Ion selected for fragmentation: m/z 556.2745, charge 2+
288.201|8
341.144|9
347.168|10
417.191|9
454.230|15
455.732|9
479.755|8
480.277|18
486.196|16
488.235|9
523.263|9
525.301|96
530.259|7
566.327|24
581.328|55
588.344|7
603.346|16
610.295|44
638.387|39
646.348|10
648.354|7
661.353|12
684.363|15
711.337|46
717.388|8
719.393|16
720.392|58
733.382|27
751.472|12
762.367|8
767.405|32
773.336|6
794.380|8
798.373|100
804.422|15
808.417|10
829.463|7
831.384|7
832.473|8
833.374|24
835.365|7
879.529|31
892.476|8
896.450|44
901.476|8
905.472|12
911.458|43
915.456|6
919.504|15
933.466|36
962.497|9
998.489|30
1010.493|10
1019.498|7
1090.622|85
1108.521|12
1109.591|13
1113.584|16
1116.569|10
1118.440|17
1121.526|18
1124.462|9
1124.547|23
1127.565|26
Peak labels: y4 480.277 | y5 +T 581.328 | y6 +W 767.405 | y7 +E 896.450 | y8 +N 1010.493
Best candidate: TNEWTYVAK
Reliability: 90%
Modified residues: none
Calculated monoisotopic mass: 1110.5346 Da
Backbone bonds with an ion: 5 of 8
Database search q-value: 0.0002
Order not shown by the fragments: Y6-K9

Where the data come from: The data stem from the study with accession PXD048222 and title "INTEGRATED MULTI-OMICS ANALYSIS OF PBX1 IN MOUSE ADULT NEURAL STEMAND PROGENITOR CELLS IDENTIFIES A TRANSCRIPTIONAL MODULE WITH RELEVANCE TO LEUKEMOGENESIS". Material from Mus musculus was analysed. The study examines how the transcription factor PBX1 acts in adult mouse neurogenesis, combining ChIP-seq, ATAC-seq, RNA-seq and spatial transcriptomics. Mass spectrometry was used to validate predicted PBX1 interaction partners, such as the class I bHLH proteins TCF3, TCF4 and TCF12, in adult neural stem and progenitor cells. Proteins were digested with trypsin. Spectra from timsTOF Pro 2. Multiply charged fragments may be listed at their singly charged m/z, since the data were charge-deconvoluted.